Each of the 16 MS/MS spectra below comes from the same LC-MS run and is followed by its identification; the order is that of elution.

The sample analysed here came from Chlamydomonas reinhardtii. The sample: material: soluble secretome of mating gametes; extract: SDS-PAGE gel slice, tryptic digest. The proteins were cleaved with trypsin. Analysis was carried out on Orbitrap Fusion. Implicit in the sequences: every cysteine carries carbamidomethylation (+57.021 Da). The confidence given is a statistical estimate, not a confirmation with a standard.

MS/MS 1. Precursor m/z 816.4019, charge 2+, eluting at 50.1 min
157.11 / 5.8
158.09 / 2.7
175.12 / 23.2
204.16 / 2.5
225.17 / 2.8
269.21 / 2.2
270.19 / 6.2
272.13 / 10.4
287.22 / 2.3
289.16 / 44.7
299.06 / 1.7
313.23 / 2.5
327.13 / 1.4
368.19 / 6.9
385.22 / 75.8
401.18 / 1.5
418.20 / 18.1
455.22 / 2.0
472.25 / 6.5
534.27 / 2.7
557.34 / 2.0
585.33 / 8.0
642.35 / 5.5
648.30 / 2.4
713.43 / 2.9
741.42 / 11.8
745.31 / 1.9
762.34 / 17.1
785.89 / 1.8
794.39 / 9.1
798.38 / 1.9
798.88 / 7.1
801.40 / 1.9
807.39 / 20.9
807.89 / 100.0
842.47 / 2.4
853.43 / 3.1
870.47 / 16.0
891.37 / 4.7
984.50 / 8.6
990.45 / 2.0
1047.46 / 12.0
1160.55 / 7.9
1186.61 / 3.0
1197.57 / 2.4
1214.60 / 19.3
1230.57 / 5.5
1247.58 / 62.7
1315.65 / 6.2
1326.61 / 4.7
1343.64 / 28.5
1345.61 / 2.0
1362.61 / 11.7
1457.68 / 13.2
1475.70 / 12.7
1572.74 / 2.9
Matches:
* RLDSIGVENTEENR (very strong, 99%)
Precursor mass error: -1.1 ppm
Bond coverage: 12 of 13
Taxon: Chlamydomonas reinhardtii
Residues the ladder does not order: T10-E11
What each peak is:
157.11 / 5.8 = y1-H2O
158.09 / 2.7 = y1-NH3
175.12 / 23.2 = y1
204.16 / 2.5 = ?
225.17 / 2.8 = ?
269.21 / 2.2 = ?
270.19 / 6.2 = b2
272.13 / 10.4 = y2-NH3
287.22 / 2.3 = ?
289.16 / 44.7 = y2
299.06 / 1.7 = ?
313.23 / 2.5 = ?
327.13 / 1.4 = ?
368.19 / 6.9 = b3-NH3
385.22 / 75.8 = b3
401.18 / 1.5 = y3-NH3
418.20 / 18.1 = y3
455.22 / 2.0 = b4-NH3
472.25 / 6.5 = b4
534.27 / 2.7 = b10-H2O 2+
557.34 / 2.0 = a5
585.33 / 8.0 = b5
642.35 / 5.5 = b6
648.30 / 2.4 = y5
713.43 / 2.9 = a7
741.42 / 11.8 = b7
745.31 / 1.9 = y6-NH3
762.34 / 17.1 = y6
785.89 / 1.8 = ?
794.39 / 9.1 = ?
798.38 / 1.9 = ?
798.88 / 7.1 = ?
801.40 / 1.9 = ?
807.39 / 20.9 = precursor-H2O 2+
807.89 / 100.0 = precursor-NH3 2+
842.47 / 2.4 = a8
853.43 / 3.1 = b8-NH3
870.47 / 16.0 = b8
891.37 / 4.7 = y7
984.50 / 8.6 = b9
990.45 / 2.0 = y8
1047.46 / 12.0 = y9
1160.55 / 7.9 = y10
1186.61 / 3.0 = ?
1197.57 / 2.4 = b11-NH3
1214.60 / 19.3 = b11
1230.57 / 5.5 = y11-NH3
1247.58 / 62.7 = y11
1315.65 / 6.2 = a12
1326.61 / 4.7 = b12-NH3
1343.64 / 28.5 = b12
1345.61 / 2.0 = ?
1362.61 / 11.7 = y12
1457.68 / 13.2 = b13
1475.70 / 12.7 = y13
1572.74 / 2.9 = ?

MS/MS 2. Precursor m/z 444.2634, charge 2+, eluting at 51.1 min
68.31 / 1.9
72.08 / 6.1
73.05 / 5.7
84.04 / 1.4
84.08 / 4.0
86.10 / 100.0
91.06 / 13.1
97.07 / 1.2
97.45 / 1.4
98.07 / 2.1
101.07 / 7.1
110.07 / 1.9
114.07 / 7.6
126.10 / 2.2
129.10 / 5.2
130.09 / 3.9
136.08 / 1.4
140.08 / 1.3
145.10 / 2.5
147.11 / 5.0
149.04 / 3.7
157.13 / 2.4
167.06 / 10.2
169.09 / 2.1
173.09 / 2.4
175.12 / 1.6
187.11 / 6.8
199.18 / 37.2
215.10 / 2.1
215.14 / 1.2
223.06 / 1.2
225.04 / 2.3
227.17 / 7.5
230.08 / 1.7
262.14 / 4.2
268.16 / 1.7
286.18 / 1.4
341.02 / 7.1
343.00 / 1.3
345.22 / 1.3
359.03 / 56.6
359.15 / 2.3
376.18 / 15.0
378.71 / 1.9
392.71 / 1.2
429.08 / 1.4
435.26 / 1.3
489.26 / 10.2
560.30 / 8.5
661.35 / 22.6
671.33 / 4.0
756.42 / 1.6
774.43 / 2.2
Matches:
* LLTAINDK (very strong, 99%)
Precursor mass error: -0.2 ppm
Bond coverage: 7 of 7
Taxon: Chlamydomonas reinhardtii
Residues the ladder does not order: none
What each peak is:
68.31 / 1.9 = ?
72.08 / 6.1 = ?
73.05 / 5.7 = ?
84.04 / 1.4 = ?
84.08 / 4.0 = imm. K-NH3
86.10 / 100.0 = imm. L/I
91.06 / 13.1 = ?
97.07 / 1.2 = ?
97.45 / 1.4 = ?
98.07 / 2.1 = ?
101.07 / 7.1 = ?
110.07 / 1.9 = ?
114.07 / 7.6 = ?
126.10 / 2.2 = ?
129.10 / 5.2 = y1-H2O
130.09 / 3.9 = y1-NH3
136.08 / 1.4 = ?
140.08 / 1.3 = ?
145.10 / 2.5 = int TA-CO
147.11 / 5.0 = y1
149.04 / 3.7 = ?
157.13 / 2.4 = ?
167.06 / 10.2 = ?
169.09 / 2.1 = ?
173.09 / 2.4 = int TA
175.12 / 1.6 = ?
187.11 / 6.8 = ?
199.18 / 37.2 = a2
215.10 / 2.1 = ?
215.14 / 1.2 = int LT
223.06 / 1.2 = ?
225.04 / 2.3 = ?
227.17 / 7.5 = b2
230.08 / 1.7 = int ND
262.14 / 4.2 = y2
268.16 / 1.7 = int LTA-H2O
286.18 / 1.4 = int LTA
341.02 / 7.1 = ?
343.00 / 1.3 = ?
345.22 / 1.3 = ?
359.03 / 56.6 = ?
359.15 / 2.3 = y3-NH3
376.18 / 15.0 = y3
378.71 / 1.9 = y7-H2O 2+
392.71 / 1.2 = ?
429.08 / 1.4 = ?
435.26 / 1.3 = precursor-H2O 2+
489.26 / 10.2 = y4
560.30 / 8.5 = y5
661.35 / 22.6 = y6
671.33 / 4.0 = ?
756.42 / 1.6 = y7-H2O
774.43 / 2.2 = y7

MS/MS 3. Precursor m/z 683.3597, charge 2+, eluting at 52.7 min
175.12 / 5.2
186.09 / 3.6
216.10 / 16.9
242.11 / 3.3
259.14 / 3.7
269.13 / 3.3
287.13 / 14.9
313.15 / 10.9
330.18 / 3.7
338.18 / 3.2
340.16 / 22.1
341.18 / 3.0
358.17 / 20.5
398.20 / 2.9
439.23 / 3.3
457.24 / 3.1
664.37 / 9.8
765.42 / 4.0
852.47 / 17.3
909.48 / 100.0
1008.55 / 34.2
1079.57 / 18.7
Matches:
* TGGAAVGSTGAVVYR (very strong, 99%)
Precursor mass error: +0.0 ppm
Bond coverage: 9 of 14
Taxon: Chlamydomonas reinhardtii
Residues the ladder does not order: T1-G3, G10-V13
What each peak is:
175.12 / 5.2 = y1
186.09 / 3.6 = int GGA
216.10 / 16.9 = b3
242.11 / 3.3 = ?
259.14 / 3.7 = a4
269.13 / 3.3 = b4-H2O
287.13 / 14.9 = b4
313.15 / 10.9 = ?
330.18 / 3.7 = a5
338.18 / 3.2 = y2
340.16 / 22.1 = b5-H2O
341.18 / 3.0 = ?
358.17 / 20.5 = b5
398.20 / 2.9 = ?
439.23 / 3.3 = b6-H2O
457.24 / 3.1 = b6
664.37 / 9.8 = y6
765.42 / 4.0 = y7
852.47 / 17.3 = y8
909.48 / 100.0 = y9
1008.55 / 34.2 = y10
1079.57 / 18.7 = y11

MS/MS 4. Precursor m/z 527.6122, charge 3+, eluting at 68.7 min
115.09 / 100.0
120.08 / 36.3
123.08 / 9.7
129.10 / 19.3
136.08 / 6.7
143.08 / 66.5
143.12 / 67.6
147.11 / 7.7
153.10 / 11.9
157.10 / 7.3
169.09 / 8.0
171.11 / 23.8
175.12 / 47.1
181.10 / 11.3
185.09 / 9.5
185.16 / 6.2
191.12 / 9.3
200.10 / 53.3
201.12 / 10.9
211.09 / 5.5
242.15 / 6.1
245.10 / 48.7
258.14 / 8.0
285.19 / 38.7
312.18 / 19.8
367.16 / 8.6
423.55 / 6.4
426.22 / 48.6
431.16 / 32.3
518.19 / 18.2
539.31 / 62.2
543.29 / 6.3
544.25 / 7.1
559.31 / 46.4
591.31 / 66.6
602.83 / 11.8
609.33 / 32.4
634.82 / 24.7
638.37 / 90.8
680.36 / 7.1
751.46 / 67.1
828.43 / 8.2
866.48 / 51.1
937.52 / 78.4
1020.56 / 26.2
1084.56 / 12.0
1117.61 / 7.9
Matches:
* AAGISPM[Oxidation]ADIVINHR (very strong, 99%)
Precursor mass error: +0.4 ppm
Bond coverage: 13 of 14
Taxon: Chlamydomonas reinhardtii
Residues the ladder does not order: none
What each peak is:
115.09 / 100.0 = a2
120.08 / 36.3 = ?
123.08 / 9.7 = ?
129.10 / 19.3 = ?
136.08 / 6.7 = ?
143.08 / 66.5 = b2
143.12 / 67.6 = int GI-CO
147.11 / 7.7 = ?
153.10 / 11.9 = ?
157.10 / 7.3 = int SP-CO
169.09 / 8.0 = ?
171.11 / 23.8 = int GI
175.12 / 47.1 = y1
181.10 / 11.3 = ?
185.09 / 9.5 = int SP
185.16 / 6.2 = ?
191.12 / 9.3 = ?
200.10 / 53.3 = b3
201.12 / 10.9 = int IS
211.09 / 5.5 = ?
242.15 / 6.1 = int AGI
245.10 / 48.7 = int PM[Oxidation]
258.14 / 8.0 = int GIS
285.19 / 38.7 = ?
312.18 / 19.8 = y2
367.16 / 8.6 = ?
423.55 / 6.4 = ?
426.22 / 48.6 = y3
431.16 / 32.3 = int PM[Oxidation]AD
518.19 / 18.2 = ?
539.31 / 62.2 = y4
543.29 / 6.3 = ?
544.25 / 7.1 = ?
559.31 / 46.4 = y10-CH4SO 2+
591.31 / 66.6 = y10 2+
602.83 / 11.8 = y11-CH4SO 2+
609.33 / 32.4 = ?
634.82 / 24.7 = y11 2+
638.37 / 90.8 = y5
680.36 / 7.1 = ?
751.46 / 67.1 = y6
828.43 / 8.2 = ?
866.48 / 51.1 = y7
937.52 / 78.4 = y8
1020.56 / 26.2 = y9-CH4SO
1084.56 / 12.0 = y9
1117.61 / 7.9 = y10-CH4SO

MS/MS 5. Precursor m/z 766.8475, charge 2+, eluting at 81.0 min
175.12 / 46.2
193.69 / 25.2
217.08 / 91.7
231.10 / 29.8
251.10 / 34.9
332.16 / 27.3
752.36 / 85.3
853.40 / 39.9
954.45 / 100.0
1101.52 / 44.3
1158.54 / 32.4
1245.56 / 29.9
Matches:
* TDASGFTTGLDEYR (very strong, 99%)
Precursor mass error: +0.9 ppm
Bond coverage: 8 of 13
Taxon: Chlamydomonas reinhardtii
Residues the ladder does not order: T1-D2, G9-Y13
What each peak is:
175.12 / 46.2 = y1
193.69 / 25.2 = ?
217.08 / 91.7 = b2
231.10 / 29.8 = ?
251.10 / 34.9 = ?
332.16 / 27.3 = ?
752.36 / 85.3 = y6
853.40 / 39.9 = y7
954.45 / 100.0 = y8
1101.52 / 44.3 = y9
1158.54 / 32.4 = y10
1245.56 / 29.9 = y11

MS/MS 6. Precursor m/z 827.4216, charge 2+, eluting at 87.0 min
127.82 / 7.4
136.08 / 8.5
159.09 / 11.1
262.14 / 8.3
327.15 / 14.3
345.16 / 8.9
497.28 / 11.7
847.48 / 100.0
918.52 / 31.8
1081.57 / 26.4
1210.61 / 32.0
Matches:
* WSAVEYAPGPVPQPR (strong, 90%)
Precursor mass error: -1.5 ppm
Bond coverage: 6 of 14
Taxon: Chlamydomonas reinhardtii
Residues the ladder does not order: W1-A3, P8-V11, P12-R15
What each peak is:
127.82 / 7.4 = ?
136.08 / 8.5 = imm. Y
159.09 / 11.1 = imm. W
262.14 / 8.3 = ?
327.15 / 14.3 = b3-H2O
345.16 / 8.9 = b3
497.28 / 11.7 = y4
847.48 / 100.0 = y8
918.52 / 31.8 = y9
1081.57 / 26.4 = y10
1210.61 / 32.0 = y11

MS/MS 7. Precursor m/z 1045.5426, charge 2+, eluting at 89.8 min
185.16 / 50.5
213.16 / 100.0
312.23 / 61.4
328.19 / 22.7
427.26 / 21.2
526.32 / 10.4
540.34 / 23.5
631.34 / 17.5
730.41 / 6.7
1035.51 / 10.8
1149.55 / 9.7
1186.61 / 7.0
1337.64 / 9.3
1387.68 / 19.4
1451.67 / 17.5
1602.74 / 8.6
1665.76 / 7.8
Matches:
* VLVIDVNSTNGTM[Oxidation]VNGAEIK (very strong, 99%)
Precursor mass error: -0.9 ppm
Bond coverage: 10 of 19
Taxon: Chlamydomonas reinhardtii
Residues the ladder does not order: V1-L2, S8-T9, G11-M13, N15-K20
What each peak is:
185.16 / 50.5 = a2
213.16 / 100.0 = b2
312.23 / 61.4 = b3
328.19 / 22.7 = int VID
427.26 / 21.2 = int VIDV
526.32 / 10.4 = ?
540.34 / 23.5 = b5
631.34 / 17.5 = y6
730.41 / 6.7 = y7
1035.51 / 10.8 = y10
1149.55 / 9.7 = y11
1186.61 / 7.0 = ?
1337.64 / 9.3 = y13
1387.68 / 19.4 = y14-CH4SO
1451.67 / 17.5 = y14
1602.74 / 8.6 = ?
1665.76 / 7.8 = y16

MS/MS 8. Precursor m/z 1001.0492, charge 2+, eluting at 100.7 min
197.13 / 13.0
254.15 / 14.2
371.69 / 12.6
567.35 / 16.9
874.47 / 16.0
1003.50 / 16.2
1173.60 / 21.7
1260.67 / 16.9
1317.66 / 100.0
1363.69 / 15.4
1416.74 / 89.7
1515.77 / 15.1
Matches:
* LASLTVVGSGLEGAQADTAIK (strong, 90%)
Precursor mass error: +2.4 ppm
Bond coverage: 6 of 20
Taxon: Chlamydomonas reinhardtii
Residues the ladder does not order: L1-V6, G10-L11, G13-K21
What each peak is:
197.13 / 13.0 = ?
254.15 / 14.2 = b3-H2O
371.69 / 12.6 = ?
567.35 / 16.9 = b6-H2O
874.47 / 16.0 = y9
1003.50 / 16.2 = y10
1173.60 / 21.7 = y12
1260.67 / 16.9 = y13
1317.66 / 100.0 = y14
1363.69 / 15.4 = ?
1416.74 / 89.7 = y15
1515.77 / 15.1 = ?

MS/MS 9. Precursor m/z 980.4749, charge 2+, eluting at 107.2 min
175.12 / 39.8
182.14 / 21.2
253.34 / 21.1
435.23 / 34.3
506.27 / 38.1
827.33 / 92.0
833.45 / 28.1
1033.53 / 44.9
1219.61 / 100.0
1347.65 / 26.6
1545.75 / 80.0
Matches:
* IGDEPTGAWAEEVVAPYR (strong, 90%)
Precursor mass error: -1.1 ppm
Bond coverage: 8 of 17
Taxon: Chlamydomonas reinhardtii
Residues the ladder does not order: I1-E4, P5-T6, G7-A8, A10-E11, E12-V14, P16-Y17
What each peak is:
175.12 / 39.8 = y1
182.14 / 21.2 = ?
253.34 / 21.1 = ?
435.23 / 34.3 = y3
506.27 / 38.1 = y4
827.33 / 92.0 = ?
833.45 / 28.1 = y7
1033.53 / 44.9 = y9
1219.61 / 100.0 = y10
1347.65 / 26.6 = y12
1545.75 / 80.0 = y14

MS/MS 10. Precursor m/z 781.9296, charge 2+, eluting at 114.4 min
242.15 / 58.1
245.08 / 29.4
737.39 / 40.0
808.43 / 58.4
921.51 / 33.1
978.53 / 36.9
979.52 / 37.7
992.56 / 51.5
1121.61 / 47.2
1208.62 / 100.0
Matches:
* LGALSEALAGAYTAVR (strong, 90%)
Precursor mass error: -1.1 ppm
Bond coverage: 7 of 15
Taxon: Chlamydomonas reinhardtii
Residues the ladder does not order: L1-A3, G10-R16
What each peak is:
242.15 / 58.1 = b3
245.08 / 29.4 = ?
737.39 / 40.0 = y7
808.43 / 58.4 = y8
921.51 / 33.1 = y9
978.53 / 36.9 = ?
979.52 / 37.7 = ?
992.56 / 51.5 = y10
1121.61 / 47.2 = y11
1208.62 / 100.0 = y12

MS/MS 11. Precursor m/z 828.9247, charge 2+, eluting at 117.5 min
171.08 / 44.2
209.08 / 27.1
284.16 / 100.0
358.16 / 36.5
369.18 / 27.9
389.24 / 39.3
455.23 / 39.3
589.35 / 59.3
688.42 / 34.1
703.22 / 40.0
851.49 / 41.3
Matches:
* STLEDLM[Oxidation]YVSILEK (strong, 90%)
Precursor mass error: +1.2 ppm
Bond coverage: 4 of 13
Taxon: Chlamydomonas reinhardtii
Residues the ladder does not order: S1-M7, S10-I11, L12-K14
What each peak is:
171.08 / 44.2 = b2-H2O
209.08 / 27.1 = ?
284.16 / 100.0 = b3-H2O
358.16 / 36.5 = int LED
369.18 / 27.9 = ?
389.24 / 39.3 = y3
455.23 / 39.3 = ?
589.35 / 59.3 = y5
688.42 / 34.1 = y6
703.22 / 40.0 = ?
851.49 / 41.3 = y7

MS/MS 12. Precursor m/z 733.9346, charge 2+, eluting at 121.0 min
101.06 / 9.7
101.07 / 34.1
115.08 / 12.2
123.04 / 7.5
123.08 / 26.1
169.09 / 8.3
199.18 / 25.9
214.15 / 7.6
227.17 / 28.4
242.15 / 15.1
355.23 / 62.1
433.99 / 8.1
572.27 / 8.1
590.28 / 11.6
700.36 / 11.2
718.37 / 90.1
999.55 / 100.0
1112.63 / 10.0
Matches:
* LIQLPALPPTFEK (strong, 90%)
Precursor mass error: +0.1 ppm
Bond coverage: 4 of 12
Taxon: Chlamydomonas reinhardtii
Residues the ladder does not order: P5-L7, P8-K13
What each peak is:
101.06 / 9.7 = ?
101.07 / 34.1 = imm. Q
115.08 / 12.2 = ?
123.04 / 7.5 = ?
123.08 / 26.1 = ?
169.09 / 8.3 = ?
199.18 / 25.9 = a2
214.15 / 7.6 = int IQ-CO
227.17 / 28.4 = b2
242.15 / 15.1 = int IQ
355.23 / 62.1 = b3
433.99 / 8.1 = ?
572.27 / 8.1 = int PPTFE
590.28 / 11.6 = ?
700.36 / 11.2 = y6-H2O
718.37 / 90.1 = y6
999.55 / 100.0 = y9
1112.63 / 10.0 = y10

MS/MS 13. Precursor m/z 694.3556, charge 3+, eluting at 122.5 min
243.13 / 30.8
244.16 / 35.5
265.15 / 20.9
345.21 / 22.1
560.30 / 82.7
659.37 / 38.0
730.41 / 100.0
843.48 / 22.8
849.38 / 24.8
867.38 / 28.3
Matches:
* AM[Oxidation]TETAVFLEEIAVSQTPK (strong, 90%)
Precursor mass error: +2.5 ppm
Bond coverage: 6 of 18
Taxon: Chlamydomonas reinhardtii
Residues the ladder does not order: A1-F8, L9-I12, S15-Q16, P18-K19
What each peak is:
243.13 / 30.8 = int LE
244.16 / 35.5 = y2
265.15 / 20.9 = ?
345.21 / 22.1 = y3
560.30 / 82.7 = y5
659.37 / 38.0 = y6
730.41 / 100.0 = y7
843.48 / 22.8 = ?
849.38 / 24.8 = b8-H2O
867.38 / 28.3 = b8

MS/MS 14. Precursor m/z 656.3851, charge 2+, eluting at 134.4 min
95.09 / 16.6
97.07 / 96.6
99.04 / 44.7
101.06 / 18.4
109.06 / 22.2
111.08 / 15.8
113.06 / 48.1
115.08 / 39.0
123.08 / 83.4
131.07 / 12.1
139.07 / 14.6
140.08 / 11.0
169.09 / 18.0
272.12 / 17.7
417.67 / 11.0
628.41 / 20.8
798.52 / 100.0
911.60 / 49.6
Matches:
* GDVEIGIINLLR (strong, 90%)
Precursor mass error: -0.1 ppm
Bond coverage: 4 of 11
Taxon: Chlamydomonas reinhardtii
Residues the ladder does not order: G1-V3, G6-I7, I8-R12
What each peak is:
95.09 / 16.6 = ?
97.07 / 96.6 = ?
99.04 / 44.7 = ?
101.06 / 18.4 = ?
109.06 / 22.2 = ?
111.08 / 15.8 = ?
113.06 / 48.1 = ?
115.08 / 39.0 = ?
123.08 / 83.4 = ?
131.07 / 12.1 = ?
139.07 / 14.6 = ?
140.08 / 11.0 = ?
169.09 / 18.0 = ?
272.12 / 17.7 = b3
417.67 / 11.0 = ?
628.41 / 20.8 = y5
798.52 / 100.0 = y7
911.60 / 49.6 = y8

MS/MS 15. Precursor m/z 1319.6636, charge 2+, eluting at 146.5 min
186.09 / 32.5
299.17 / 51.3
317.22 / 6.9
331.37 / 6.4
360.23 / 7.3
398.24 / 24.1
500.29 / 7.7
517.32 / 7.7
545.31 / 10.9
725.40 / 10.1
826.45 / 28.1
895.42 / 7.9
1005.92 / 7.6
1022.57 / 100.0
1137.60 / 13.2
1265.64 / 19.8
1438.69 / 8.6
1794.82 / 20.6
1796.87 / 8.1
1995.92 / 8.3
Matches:
* GQLVFVTVNNEGDGADPVTNFFGLK (strong, 90%)
Precursor mass error: +2.0 ppm
Bond coverage: 11 of 24
Taxon: Chlamydomonas reinhardtii
Residues the ladder does not order: G1-Q2, V6-V8, N9-D13, G14-A15, P17-V18, N20-F22, G23-K25
What each peak is:
186.09 / 32.5 = b2
299.17 / 51.3 = b3
317.22 / 6.9 = y3
331.37 / 6.4 = ?
360.23 / 7.3 = int LVF
398.24 / 24.1 = b4
500.29 / 7.7 = ?
517.32 / 7.7 = a5
545.31 / 10.9 = b5
725.40 / 10.1 = y6
826.45 / 28.1 = y7
895.42 / 7.9 = ?
1005.92 / 7.6 = ?
1022.57 / 100.0 = y9
1137.60 / 13.2 = y10
1265.64 / 19.8 = y12
1438.69 / 8.6 = ?
1794.82 / 20.6 = y17
1796.87 / 8.1 = ?
1995.92 / 8.3 = ?

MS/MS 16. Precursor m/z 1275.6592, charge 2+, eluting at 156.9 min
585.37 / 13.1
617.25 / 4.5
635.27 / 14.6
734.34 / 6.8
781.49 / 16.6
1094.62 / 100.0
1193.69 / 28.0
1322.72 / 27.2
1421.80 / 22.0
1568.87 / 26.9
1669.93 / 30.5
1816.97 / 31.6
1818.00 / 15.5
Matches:
* FDTAEAVFTFVEVPSEPVPSLLR (strong, 90%)
Precursor mass error: -0.6 ppm
Bond coverage: 10 of 22
Taxon: Chlamydomonas reinhardtii
Residues the ladder does not order: F1-A6, P14-E16, P17-V18, P19-R23
What each peak is:
585.37 / 13.1 = y5
617.25 / 4.5 = b6-H2O
635.27 / 14.6 = b6
734.34 / 6.8 = b7
781.49 / 16.6 = y7
1094.62 / 100.0 = y10
1193.69 / 28.0 = y11
1322.72 / 27.2 = y12
1421.80 / 22.0 = y13
1568.87 / 26.9 = y14
1669.93 / 30.5 = y15
1816.97 / 31.6 = y16
1818.00 / 15.5 = ?